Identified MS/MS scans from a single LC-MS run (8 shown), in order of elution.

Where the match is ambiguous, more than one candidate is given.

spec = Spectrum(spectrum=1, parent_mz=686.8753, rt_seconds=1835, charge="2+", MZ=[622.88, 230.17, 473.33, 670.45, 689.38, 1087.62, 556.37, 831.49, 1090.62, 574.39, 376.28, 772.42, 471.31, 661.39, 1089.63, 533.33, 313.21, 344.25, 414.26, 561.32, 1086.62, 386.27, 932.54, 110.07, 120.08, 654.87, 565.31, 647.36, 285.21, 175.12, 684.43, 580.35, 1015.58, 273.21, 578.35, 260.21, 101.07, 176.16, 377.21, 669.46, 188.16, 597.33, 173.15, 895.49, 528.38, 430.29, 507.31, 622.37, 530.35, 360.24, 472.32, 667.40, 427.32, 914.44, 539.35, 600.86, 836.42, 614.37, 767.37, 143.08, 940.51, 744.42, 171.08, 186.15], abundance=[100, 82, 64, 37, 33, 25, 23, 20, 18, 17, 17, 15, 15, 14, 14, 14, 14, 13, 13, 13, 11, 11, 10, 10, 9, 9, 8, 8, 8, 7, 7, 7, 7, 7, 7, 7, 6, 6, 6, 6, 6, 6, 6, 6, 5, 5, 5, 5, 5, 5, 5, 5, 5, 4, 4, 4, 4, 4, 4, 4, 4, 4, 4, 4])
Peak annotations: 230.17 (whole tag), 473.33 (y2), 689.38 (b4-CH4SO), 556.37 (y3-CH4SO), 831.49 (y5-CH4SO), 376.28 (y1), 414.26 (b2-CH4SO), 561.32 (b3-CH4SO), 932.54 (y6-CH4SO), 120.08 (F immonium), 654.87 (prec-CH4SO 2+), 684.43 (y4-CH4SO), 101.07 (Q immonium), 377.21 (b1), 597.33 (a3), 895.49 (y5), 836.42 (b5-CH4SO)
Proposed peptides:
* (+229.16)-M(+15.99)TFQM(+15.99)PK(+229.16) (prob. 0.90)
Theoretical neutral mass: 1371.7296 Da | Backbone bonds with an ion: 4 of 6 | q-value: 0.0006 | Species: Mus musculus | Stretches of unproven order: F3-M5

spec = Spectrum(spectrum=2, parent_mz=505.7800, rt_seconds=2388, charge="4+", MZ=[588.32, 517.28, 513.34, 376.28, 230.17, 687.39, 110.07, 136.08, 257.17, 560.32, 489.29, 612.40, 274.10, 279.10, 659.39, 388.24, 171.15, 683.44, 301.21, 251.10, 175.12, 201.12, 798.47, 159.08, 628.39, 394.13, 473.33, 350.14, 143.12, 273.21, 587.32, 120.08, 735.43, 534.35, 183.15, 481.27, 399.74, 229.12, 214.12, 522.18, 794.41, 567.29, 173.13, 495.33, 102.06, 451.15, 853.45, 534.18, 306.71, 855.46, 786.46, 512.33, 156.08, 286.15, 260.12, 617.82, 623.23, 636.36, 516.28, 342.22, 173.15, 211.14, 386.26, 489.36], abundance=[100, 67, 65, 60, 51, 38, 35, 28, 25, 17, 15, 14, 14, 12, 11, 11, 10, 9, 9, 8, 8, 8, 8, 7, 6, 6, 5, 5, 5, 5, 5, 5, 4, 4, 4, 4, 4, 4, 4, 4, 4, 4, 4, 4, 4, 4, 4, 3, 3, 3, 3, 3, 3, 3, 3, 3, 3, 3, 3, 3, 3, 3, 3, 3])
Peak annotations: 588.32 (b4), 517.28 (b3), 513.34 (y2), 376.28 (y1), 230.17 (whole tag), 687.39 (b5), 110.07 (H immonium), 136.08 (Y immonium), 257.17 (y2 2+), 560.32 (a4), 489.29 (a3), 612.40 (y3), 274.10 (internal-TGD), 279.10 (internal-DY), 659.39 (a5), 388.24 (b2), 683.44 (y4), 301.21 (b1), 251.10 (internal-DY-CO), 201.12 (internal-VT), 798.47 (y5), 159.08 (internal-TG), 394.13 (internal-DYD), 350.14 (internal-YDA), 273.21 (a1), 481.27 (y6 2+), 399.74 (y5 2+), 567.29 (y8 2+), 173.13 (internal-VT-CO), 495.33 (y2-H2O), 102.06 (E immonium), 451.15 (internal-GDYD), 306.71 (y3 2+), 786.46 (b6), 617.82 (y9 2+), 342.22 (y4 2+)
Proposed peptides:
* (+229.16)-ASEAVVTGDYDAVHK(+229.16) (prob. 0.90)
Theoretical neutral mass: 2019.0679 Da | Backbone bonds with an ion: 13 of 14 | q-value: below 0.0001 | Species: Mus musculus | Stretches of unproven order: G8-D9

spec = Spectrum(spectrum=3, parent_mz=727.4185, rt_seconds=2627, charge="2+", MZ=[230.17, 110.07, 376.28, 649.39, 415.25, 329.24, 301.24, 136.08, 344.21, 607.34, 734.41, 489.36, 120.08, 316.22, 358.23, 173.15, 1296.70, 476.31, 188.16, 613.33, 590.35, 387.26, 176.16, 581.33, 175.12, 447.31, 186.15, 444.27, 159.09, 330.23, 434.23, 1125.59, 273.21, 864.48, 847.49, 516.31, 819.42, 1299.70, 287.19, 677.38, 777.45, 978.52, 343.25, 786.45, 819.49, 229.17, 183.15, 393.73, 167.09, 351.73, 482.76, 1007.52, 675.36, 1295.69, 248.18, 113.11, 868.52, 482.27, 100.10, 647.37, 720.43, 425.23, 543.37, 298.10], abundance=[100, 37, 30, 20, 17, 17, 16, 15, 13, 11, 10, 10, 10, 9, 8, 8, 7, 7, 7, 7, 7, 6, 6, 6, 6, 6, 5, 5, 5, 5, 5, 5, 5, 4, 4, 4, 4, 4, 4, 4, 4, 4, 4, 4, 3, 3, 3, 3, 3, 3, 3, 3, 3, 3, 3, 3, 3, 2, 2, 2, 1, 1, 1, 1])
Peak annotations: 230.17 (whole tag), 376.28 (y1), 649.39 (a4), 329.24 (b1), 301.24 (a1), 607.34 (y3), 734.41 (b5), 120.08 (F immonium), 476.31 (b2), 590.35 (b3), 447.31 (y2), 1125.59 (y8), 864.48 (y6), 847.49 (b6), 677.38 (b4), 777.45 (y5), 978.52 (y7), 819.49 (a6), 1007.52 (b7), 720.43 (y4)
Proposed peptides:
* (+229.16)-VFNSGIC(+57.02)AK(+229.16) (prob. 0.99)
Theoretical neutral mass: 1452.8165 Da | Backbone bonds with an ion: 8 of 8 | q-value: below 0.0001 | Species: Mus musculus | Stretches of unproven order: none

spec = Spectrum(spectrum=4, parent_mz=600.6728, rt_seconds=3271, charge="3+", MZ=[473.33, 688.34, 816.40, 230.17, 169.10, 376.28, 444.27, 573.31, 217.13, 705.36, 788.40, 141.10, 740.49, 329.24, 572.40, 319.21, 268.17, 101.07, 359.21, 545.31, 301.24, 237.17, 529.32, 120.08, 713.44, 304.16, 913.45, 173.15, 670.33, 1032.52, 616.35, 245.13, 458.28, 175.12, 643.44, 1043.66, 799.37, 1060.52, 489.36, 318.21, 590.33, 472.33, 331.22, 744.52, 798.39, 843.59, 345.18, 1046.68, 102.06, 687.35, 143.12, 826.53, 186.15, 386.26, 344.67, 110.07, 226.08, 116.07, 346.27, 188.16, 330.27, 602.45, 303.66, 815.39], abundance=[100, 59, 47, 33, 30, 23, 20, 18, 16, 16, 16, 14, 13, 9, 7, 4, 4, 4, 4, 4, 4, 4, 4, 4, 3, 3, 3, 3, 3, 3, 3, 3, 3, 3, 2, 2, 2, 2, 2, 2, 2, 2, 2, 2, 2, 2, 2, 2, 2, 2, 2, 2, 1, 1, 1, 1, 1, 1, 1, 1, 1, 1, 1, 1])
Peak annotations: 473.33 (y2), 688.34 (b4), 816.40 (b5), 230.17 (whole tag), 169.10 (internal-PA), 376.28 (y1), 444.27 (b2), 573.31 (b3), 217.13 (internal-PF-CO), 788.40 (a5), 141.10 (internal-PA-CO), 740.49 (y5), 329.24 (b1), 572.40 (y3), 268.17 (internal-PAV), 101.07 (Q immonium), 545.31 (a3), 301.24 (a1), 237.17 (y2 2+), 120.08 (F immonium), 913.45 (b6), 670.33 (b4-H2O), 1032.52 (a7), 245.13 (internal-PF), 643.44 (y4), 799.37 (b5-NH3), 1060.52 (b7), 798.39 (b5-H2O), 102.06 (E immonium)
Proposed peptides:
* (+229.16)-VDEDQPFPAVPK(+229.16) (prob. 0.99)
Theoretical neutral mass: 1798.9871 Da | Backbone bonds with an ion: 11 of 11 | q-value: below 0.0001 | Species: Escherichia coli | Stretches of unproven order: none

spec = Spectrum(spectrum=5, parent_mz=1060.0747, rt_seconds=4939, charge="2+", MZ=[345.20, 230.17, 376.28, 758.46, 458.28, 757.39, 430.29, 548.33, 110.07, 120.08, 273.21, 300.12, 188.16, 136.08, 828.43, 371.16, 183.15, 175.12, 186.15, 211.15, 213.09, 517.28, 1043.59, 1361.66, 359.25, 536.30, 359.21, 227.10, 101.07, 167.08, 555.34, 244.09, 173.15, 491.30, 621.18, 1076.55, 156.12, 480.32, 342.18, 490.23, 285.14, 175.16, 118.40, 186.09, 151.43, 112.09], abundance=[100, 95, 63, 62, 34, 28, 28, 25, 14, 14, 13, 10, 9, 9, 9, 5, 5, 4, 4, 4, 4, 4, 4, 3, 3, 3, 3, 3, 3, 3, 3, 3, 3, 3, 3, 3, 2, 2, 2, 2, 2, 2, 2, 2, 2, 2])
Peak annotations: 345.20 (b1), 230.17 (whole tag), 376.28 (y1), 758.46 (y5), 458.28 (b2), 757.39 (b5), 430.29 (a2), 548.33 (y3), 120.08 (F immonium), 300.12 (internal-PSD), 828.43 (b6), 371.16 (internal-PSDA), 183.15 (internal-IP-CO), 211.15 (internal-IP), 213.09 (internal-DP), 1043.59 (y8), 359.25 (y1-NH3), 555.34 (b3), 491.30 (y2), 1076.55 (b8)
Proposed peptides:
* (+229.16)-DIPSDAFTGLDPLGDK(+229.16) (prob. 0.99)
Theoretical neutral mass: 2118.1250 Da | Backbone bonds with an ion: 10 of 15 | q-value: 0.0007 | Species: Mus musculus | Stretches of unproven order: S4-D5, F7-T8, G9-D11, P12-L13

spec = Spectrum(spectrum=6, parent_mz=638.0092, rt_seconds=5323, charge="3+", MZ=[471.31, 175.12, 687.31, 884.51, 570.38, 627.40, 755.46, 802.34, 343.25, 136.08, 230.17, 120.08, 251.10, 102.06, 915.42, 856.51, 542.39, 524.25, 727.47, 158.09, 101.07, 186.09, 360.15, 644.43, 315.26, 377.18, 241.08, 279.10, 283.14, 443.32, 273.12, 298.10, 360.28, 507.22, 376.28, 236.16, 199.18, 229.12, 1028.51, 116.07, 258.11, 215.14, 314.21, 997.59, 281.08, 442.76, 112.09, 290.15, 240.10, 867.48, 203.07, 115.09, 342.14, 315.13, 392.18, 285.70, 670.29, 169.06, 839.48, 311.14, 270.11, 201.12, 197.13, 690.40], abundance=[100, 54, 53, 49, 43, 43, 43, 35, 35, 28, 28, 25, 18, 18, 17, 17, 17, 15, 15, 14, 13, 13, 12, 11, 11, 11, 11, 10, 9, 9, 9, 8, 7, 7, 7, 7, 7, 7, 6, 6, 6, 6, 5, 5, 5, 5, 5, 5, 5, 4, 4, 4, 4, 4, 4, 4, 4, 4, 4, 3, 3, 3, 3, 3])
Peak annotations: 471.31 (b2), 175.12 (y1), 687.31 (y5), 884.51 (b6), 570.38 (b3), 627.40 (b4), 755.46 (b5), 802.34 (y6), 343.25 (b1), 136.08 (Y immonium), 230.17 (whole tag), 120.08 (F immonium), 251.10 (internal-DY-CO), 102.06 (E immonium), 915.42 (y7), 856.51 (a6), 542.39 (a3), 524.25 (y4), 727.47 (a5), 158.09 (y1-NH3), 101.07 (Q immonium), 186.09 (internal-GQ), 360.15 (y3-NH3), 315.26 (a1), 377.18 (y3), 279.10 (internal-DY), 283.14 (internal-YF-CO), 443.32 (a2), 273.12 (y2-NH3), 507.22 (y4-NH3), 229.12 (internal-ID), 1028.51 (y8), 258.11 (internal-QE), 997.59 (b7), 112.09 (R-NH3 immonium), 290.15 (y2), 240.10 (internal-QE-H2O), 867.48 (b6-NH3), 203.07 (internal-SD), 315.13 (internal-GQE), 392.18 (internal-IDY), 670.29 (y5-NH3), 311.14 (internal-YF), 201.12 (internal-ID-CO)
Proposed peptides:
* (+229.16)-LQVGQELIDYFSDR (prob. 0.99)
Theoretical neutral mass: 1910.9941 Da | Backbone bonds with an ion: 13 of 13 | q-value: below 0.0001 | Species: Mus musculus | Stretches of unproven order: none

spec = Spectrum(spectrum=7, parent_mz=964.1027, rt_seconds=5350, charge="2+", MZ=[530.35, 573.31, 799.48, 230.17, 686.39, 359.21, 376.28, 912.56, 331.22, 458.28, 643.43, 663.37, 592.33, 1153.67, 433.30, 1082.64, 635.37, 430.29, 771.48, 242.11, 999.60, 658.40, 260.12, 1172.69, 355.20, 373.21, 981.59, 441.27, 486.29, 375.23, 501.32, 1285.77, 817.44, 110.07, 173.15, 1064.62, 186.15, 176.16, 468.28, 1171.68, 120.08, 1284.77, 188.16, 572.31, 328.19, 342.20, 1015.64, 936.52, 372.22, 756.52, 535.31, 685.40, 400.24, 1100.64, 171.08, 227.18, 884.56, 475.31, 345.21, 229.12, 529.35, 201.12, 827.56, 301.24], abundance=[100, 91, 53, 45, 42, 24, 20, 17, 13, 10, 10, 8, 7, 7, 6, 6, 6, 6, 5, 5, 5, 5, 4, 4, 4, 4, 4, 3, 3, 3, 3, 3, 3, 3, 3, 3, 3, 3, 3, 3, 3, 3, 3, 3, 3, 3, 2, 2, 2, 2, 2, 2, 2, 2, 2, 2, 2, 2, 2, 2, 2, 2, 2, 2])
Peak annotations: 530.35 (y3), 573.31 (b3), 799.48 (b5), 230.17 (whole tag), 686.39 (b4), 359.21 (b1), 376.28 (y1), 912.56 (b6), 331.22 (a1), 458.28 (b2), 643.43 (y4), 1153.67 (b9-H2O), 433.30 (y2), 1082.64 (b8-H2O), 430.29 (a2), 771.48 (a5), 242.11 (internal-STA-H2O), 999.60 (b7), 658.40 (a4), 260.12 (internal-STA), 981.59 (b7-H2O), 441.27 (internal-VDIL), 1285.77 (b10 isotope), 1171.68 (b9), 1284.77 (b10), 328.19 (internal-VDI), 342.20 (internal-DIL), 1015.64 (y8), 756.52 (y5), 1100.64 (b8), 227.18 (internal-IL), 884.56 (a6), 229.12 (internal-DI), 201.12 (internal-IS), 827.56 (y6)
Proposed peptides:
* (+229.16)-EVDILISTALIPGK(+229.16) (prob. 0.99)
Theoretical neutral mass: 1926.1807 Da | Backbone bonds with an ion: 13 of 13 | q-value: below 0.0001 | Species: Mus musculus | Stretches of unproven order: none

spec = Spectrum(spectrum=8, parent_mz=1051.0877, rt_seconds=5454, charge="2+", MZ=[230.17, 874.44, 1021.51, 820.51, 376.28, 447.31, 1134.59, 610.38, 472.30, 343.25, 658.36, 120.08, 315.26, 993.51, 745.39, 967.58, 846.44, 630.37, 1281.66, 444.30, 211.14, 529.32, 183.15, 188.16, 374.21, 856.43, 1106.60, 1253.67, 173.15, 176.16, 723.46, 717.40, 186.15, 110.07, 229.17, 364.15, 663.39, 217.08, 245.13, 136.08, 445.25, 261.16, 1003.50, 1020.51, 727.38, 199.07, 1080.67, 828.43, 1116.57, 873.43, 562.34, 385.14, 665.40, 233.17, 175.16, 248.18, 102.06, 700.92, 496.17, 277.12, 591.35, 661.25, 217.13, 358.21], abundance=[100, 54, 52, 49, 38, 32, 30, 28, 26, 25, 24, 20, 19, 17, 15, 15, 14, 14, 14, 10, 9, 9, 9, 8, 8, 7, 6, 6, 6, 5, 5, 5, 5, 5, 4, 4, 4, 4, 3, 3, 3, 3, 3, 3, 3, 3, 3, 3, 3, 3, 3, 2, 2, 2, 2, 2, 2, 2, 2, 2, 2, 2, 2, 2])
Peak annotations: 230.17 (whole tag), 874.44 (b6), 1021.51 (b7), 820.51 (y5), 376.28 (y1), 447.31 (y2), 1134.59 (b8), 610.38 (y3), 472.30 (b2), 343.25 (b1), 658.36 (b4), 120.08 (F immonium), 315.26 (a1), 993.51 (a7), 745.39 (b5), 967.58 (y6), 846.44 (a6), 630.37 (a4), 1281.66 (b9), 444.30 (a2), 211.14 (internal-PL), 529.32 (b3), 183.15 (internal-PL-CO), 374.21 (internal-PLY), 856.43 (b6-H2O), 1106.60 (a8), 1253.67 (a9), 723.46 (y4), 717.40 (a5), 364.15 (internal-SEF), 217.08 (internal-ES), 245.13 (internal-FP), 136.08 (Y immonium), 445.25 (internal-PLYA), 261.16 (internal-FL), 1003.50 (b7-H2O), 727.38 (b5-H2O), 199.07 (internal-ES-H2O), 1080.67 (y7), 1116.57 (b8-H2O), 233.17 (internal-FL-CO), 102.06 (E immonium), 277.12 (internal-EF), 217.13 (internal-FP-CO), 358.21 (internal-LFP)
Proposed peptides:
* (+229.16)-LEGESEFLFPLYAK(+229.16) (prob. 0.99)
Theoretical neutral mass: 2100.1549 Da | Backbone bonds with an ion: 13 of 13 | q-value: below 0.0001 | Species: Mus musculus | Stretches of unproven order: none

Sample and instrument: Sampled organism(s): Mus musculus. Sample details: material: skeletal muscle. Protease for the digest: trypsin. MS instrument: Q Exactive HF.